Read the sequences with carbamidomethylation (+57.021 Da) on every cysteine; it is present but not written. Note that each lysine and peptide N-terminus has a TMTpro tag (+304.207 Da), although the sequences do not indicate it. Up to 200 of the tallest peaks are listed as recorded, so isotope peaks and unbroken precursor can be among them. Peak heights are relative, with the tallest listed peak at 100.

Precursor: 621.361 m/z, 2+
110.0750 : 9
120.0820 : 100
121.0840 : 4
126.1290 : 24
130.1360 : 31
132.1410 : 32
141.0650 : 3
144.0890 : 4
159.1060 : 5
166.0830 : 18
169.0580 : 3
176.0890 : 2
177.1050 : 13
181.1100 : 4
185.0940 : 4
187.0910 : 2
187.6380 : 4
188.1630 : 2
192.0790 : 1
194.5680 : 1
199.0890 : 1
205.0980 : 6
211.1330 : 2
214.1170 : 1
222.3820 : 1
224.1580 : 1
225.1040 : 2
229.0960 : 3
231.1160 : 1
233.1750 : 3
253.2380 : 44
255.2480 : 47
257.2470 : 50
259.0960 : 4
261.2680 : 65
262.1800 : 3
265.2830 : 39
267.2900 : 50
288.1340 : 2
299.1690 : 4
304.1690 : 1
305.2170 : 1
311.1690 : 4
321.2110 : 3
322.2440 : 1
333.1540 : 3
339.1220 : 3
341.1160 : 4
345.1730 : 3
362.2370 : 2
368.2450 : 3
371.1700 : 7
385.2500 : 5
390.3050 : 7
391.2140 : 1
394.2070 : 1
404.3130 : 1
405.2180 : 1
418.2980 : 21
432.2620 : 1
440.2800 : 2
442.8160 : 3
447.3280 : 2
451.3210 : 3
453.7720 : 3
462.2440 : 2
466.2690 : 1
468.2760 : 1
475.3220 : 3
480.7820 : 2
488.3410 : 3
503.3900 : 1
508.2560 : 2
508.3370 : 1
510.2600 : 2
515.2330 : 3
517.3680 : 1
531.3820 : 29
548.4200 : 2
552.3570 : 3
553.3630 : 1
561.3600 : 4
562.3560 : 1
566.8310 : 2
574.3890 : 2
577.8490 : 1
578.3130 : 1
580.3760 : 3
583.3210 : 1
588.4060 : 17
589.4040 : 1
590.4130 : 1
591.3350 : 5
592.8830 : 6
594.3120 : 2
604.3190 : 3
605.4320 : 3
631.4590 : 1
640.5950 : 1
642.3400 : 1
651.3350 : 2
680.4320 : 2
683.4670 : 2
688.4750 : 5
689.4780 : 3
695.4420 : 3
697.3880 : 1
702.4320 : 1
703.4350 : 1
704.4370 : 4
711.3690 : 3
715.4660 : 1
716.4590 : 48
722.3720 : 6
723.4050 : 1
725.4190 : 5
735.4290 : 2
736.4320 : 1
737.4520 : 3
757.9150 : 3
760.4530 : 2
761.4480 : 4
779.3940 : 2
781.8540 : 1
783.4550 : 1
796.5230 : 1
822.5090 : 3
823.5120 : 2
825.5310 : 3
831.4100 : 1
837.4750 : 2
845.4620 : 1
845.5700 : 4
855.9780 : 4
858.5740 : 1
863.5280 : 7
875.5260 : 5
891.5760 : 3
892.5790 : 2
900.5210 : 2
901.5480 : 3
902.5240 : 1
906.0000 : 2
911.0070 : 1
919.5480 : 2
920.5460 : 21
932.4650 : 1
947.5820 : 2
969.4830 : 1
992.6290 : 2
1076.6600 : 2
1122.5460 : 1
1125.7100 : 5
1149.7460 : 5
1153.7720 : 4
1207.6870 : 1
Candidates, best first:
1. LIGQFGVGF (confidence 80%)
2. IIGQFGVGF (confidence 15%)
These differ only by I and L, which have the same mass.
Observed mass: 1240.707 Da
What each peak is for the first candidate:
imm F: 120.08
imm F M+1: 121.08
reporter: 126.13
reporter: 130.14
reporter: 132.14
y_1: 166.08
y_2-H2O: 205.10
internal-GVG: 214.12
internal-IGQ: 299.17
internal-GQF: 333.15
a_1: 390.31
b_1: 418.30
a_2: 503.39
b_2: 531.38
b_3: 588.41
b_3 M+1: 589.40
b_4: 716.46
b_5: 863.53
b_6-H2O: 902.52
b_6: 920.55
b_8: 1076.66

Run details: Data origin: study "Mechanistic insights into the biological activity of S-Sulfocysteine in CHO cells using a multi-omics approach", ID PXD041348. This sample is of Cricetulus griseus origin. Sample conditions: run type: fraction series; strain: CHO-K1 GS; material: cells; extract: tryptic peptides, high pH reversed-phase fraction; fraction: fraction 4. Protein cleavage by trypsin. Instrument used: timsTOF Pro.